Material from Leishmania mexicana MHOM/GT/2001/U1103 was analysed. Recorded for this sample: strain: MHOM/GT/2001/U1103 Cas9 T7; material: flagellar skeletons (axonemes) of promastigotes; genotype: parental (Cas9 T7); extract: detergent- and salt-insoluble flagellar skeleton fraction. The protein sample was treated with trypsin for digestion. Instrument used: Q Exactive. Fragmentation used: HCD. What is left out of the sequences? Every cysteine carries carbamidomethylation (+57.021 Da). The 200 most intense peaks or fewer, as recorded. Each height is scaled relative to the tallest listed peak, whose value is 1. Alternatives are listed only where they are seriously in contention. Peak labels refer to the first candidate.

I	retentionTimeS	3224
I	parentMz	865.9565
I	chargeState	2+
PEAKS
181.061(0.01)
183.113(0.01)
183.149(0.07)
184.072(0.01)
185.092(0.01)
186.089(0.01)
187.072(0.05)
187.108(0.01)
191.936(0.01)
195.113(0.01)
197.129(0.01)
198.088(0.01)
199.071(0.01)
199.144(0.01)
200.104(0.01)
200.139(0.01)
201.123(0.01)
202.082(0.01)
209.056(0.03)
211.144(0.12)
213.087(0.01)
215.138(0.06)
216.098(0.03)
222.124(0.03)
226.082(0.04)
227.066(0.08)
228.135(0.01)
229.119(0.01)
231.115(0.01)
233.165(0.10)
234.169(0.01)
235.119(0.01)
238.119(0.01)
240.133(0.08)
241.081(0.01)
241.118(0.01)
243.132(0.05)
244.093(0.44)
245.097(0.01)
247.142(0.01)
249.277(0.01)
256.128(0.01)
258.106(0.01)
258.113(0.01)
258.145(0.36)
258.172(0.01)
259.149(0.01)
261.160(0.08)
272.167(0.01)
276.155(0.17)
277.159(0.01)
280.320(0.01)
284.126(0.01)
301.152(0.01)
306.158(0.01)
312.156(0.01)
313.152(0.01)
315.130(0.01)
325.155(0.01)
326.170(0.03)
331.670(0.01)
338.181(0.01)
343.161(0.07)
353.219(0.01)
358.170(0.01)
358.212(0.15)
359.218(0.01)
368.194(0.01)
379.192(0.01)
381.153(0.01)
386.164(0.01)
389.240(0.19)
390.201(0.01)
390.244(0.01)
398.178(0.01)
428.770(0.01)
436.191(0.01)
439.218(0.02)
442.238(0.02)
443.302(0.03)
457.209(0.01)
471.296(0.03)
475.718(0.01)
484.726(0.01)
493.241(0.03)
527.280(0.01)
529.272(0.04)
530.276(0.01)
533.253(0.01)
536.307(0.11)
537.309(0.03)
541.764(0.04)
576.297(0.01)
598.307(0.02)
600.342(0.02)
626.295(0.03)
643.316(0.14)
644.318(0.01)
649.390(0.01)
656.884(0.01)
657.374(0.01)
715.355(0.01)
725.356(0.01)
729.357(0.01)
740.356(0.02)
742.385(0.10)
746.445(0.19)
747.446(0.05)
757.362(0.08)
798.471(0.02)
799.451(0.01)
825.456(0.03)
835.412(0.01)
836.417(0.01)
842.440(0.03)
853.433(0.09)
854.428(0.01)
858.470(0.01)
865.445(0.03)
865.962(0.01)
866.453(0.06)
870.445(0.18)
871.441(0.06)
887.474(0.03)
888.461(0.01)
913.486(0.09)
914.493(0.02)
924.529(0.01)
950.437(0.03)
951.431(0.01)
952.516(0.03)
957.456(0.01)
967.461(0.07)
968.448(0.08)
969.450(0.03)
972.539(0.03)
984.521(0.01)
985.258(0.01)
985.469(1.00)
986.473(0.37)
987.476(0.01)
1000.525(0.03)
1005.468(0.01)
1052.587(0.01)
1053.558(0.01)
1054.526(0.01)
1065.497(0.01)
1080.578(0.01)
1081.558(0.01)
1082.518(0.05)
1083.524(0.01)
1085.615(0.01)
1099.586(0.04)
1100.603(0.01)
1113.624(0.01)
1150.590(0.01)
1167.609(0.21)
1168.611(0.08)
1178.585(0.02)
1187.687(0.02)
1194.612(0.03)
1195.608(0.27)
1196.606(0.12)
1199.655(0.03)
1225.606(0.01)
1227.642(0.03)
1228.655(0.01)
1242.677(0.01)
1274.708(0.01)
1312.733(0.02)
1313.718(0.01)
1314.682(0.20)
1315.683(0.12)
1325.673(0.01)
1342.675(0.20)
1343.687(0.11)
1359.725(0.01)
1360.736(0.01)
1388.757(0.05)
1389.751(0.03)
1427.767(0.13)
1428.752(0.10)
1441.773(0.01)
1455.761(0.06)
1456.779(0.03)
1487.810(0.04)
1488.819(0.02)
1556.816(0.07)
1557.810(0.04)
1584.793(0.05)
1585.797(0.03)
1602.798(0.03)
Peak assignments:
m/z 276.16: y(2)
m/z 389.24: y(3)
m/z 536.31: y(4)
m/z 649.39: y(5)
m/z 746.45: y(6)
m/z 1187.69: y(10)
m/z 1274.71: y(11)
m/z 1388.76: y(12)
m/z 1487.81: y(13)
m/z 244.09: b(2)
m/z 343.16: b(3)
m/z 457.21: b(4)
m/z 757.36: b(7)
m/z 870.45: b(8)
m/z 985.47: b(9)
m/z 493.24: b(9)^2
m/z 1082.52: b(10)
m/z 541.76: b(10)^2
m/z 1195.61: b(11)
m/z 598.31: b(11)^2
m/z 1342.68: b(12)
m/z 1455.76: b(13)
m/z 1584.79: b(14)
m/z 258.15: y(2)-H2O
m/z 1113.62: y(9)-NH3
m/z 226.08: b(2)-H2O
m/z 227.07: b(2)-NH3
m/z 325.16: b(3)-H2O
m/z 967.46: b(9)-H2O
m/z 968.45: b(9)-NH3
m/z 484.73: b(9)-NH3^2
m/z 1065.50: b(10)-NH3
m/z 533.25: b(10)-NH3^2
m/z 1178.59: b(11)-NH3
m/z 216.10: a(2)
m/z 1054.53: a(10)
m/z 1167.61: a(11)
m/z 1314.68: a(12)
m/z 1427.77: a(13)
m/z 1556.82: a(14)
m/z 865.96: prec^2
m/z 183.15: PL-CO internal
m/z 184.07: NS-H2O internal
m/z 185.09: DP-CO internal
m/z 200.14: QV-CO internal
m/z 201.12: LD-CO internal
m/z 202.08: NS internal
m/z 211.14: PL internal
m/z 213.09: DP internal
m/z 215.14: LE-CO internal
m/z 228.14: QV internal
m/z 229.12: LD internal
m/z 233.17: LF-CO internal
m/z 243.13: LE internal
m/z 261.16: LF internal
m/z 301.15: VNS internal
m/z 326.17: LDP internal
m/z 358.17: VNSG internal
m/z 358.21: PLF internal
m/z 390.20: FLE internal
m/z 442.24: GRLD internal
m/z 471.30: PLFL internal
m/z 600.34: PLFLE internal
m/z 234.17: LF-CO internal isotope
m/z 245.10: b(2) isotope
m/z 259.15: y(2)-H2O isotope
m/z 277.16: y(2) isotope
m/z 359.22: PLF internal isotope
m/z 390.24: y(3) isotope
m/z 537.31: y(4) isotope
m/z 747.45: y(6) isotope
m/z 871.44: b(8) isotope
m/z 969.45: b(9)-NH3 isotope
m/z 986.47: b(9) isotope
m/z 987.48: b(9) 2nd isotope
m/z 1083.52: b(10) isotope
m/z 1168.61: a(11) isotope
m/z 1196.61: b(11) isotope
m/z 1315.68: a(12) isotope
m/z 1343.69: b(12) isotope
m/z 1389.75: y(12) isotope
m/z 1488.82: y(13) isotope
m/z 1557.81: a(14) isotope
m/z 1585.80: b(14) isotope
Match: DQVNSGRLDPLFLEK [99%]
Molecular formula: C76H123N21O25
Backbone bonds with an ion: 12 of 14
Taxon: Leishmania mexicana
Order not fixed by the main ion series: D1-Q2, G6-R7